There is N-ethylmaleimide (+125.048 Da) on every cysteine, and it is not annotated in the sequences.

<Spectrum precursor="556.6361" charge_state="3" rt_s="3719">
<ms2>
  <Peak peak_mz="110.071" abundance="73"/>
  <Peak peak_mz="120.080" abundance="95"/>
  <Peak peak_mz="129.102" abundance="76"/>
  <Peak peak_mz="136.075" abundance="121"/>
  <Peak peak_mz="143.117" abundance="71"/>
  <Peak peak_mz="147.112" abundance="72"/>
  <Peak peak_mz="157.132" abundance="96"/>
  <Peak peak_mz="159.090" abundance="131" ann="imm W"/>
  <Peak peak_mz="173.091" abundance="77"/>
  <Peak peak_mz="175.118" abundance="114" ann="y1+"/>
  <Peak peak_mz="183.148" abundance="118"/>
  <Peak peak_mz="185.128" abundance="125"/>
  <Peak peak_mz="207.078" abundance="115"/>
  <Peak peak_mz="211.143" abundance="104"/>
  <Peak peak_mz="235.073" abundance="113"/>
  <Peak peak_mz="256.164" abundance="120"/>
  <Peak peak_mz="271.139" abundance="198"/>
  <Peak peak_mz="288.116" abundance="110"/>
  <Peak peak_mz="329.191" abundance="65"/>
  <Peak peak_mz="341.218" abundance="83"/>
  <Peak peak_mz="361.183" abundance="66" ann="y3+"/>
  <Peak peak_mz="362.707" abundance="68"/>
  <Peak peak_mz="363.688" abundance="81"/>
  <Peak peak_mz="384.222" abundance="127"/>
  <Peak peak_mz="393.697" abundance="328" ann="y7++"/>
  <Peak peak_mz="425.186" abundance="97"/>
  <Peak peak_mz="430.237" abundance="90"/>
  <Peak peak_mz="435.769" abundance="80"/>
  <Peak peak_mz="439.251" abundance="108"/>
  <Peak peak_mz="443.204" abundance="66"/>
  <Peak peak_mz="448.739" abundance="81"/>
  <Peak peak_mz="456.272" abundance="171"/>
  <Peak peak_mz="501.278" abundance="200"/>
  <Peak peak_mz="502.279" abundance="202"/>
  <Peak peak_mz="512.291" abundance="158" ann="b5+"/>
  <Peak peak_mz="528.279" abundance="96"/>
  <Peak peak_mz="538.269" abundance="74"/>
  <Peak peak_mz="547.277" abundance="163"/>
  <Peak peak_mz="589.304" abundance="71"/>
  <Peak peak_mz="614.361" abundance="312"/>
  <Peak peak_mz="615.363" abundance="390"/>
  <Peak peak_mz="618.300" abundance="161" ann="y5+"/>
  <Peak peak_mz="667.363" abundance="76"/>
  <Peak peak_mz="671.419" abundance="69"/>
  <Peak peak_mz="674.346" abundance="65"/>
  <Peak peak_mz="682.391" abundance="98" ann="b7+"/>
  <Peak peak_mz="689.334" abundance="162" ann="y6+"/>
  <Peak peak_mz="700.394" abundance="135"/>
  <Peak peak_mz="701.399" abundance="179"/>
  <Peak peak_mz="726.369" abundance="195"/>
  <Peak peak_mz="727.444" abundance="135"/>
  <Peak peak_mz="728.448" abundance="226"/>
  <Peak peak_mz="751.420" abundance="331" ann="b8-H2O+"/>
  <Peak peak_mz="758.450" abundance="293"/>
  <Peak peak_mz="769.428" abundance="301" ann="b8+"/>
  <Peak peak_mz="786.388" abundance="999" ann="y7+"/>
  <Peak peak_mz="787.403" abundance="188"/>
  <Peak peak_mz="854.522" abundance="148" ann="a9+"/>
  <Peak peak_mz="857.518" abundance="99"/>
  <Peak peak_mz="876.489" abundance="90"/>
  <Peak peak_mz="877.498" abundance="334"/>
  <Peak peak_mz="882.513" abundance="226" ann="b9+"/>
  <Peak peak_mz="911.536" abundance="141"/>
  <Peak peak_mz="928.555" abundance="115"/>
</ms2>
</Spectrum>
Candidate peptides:
* RALNGLGSLPAWAGER: very high
Modified residues: none
Formula: C73H118N24O21
Theoretical neutral mass: 1666.8903 Da
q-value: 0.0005
Likely also present: GVNLLIATPGR, 2+, precursor 555.83. Ions: 271.139 (b3+), 329.191 (y3+), 384.222 (b4+), 430.237 (y4+), 501.278 (y5+), 614.361 (y6+), 727.444 (y7+)

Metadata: Species in the dataset: Yarrowia lipolytica and Rhodotorula toruloides. Conditions of this sample: strain: IFO0880; material: cells; method: label-free data-dependent acquisition, Orbitrap Fusion Lumos. Proteins were proteolysed with trypsin. Fragmentation type: HCD.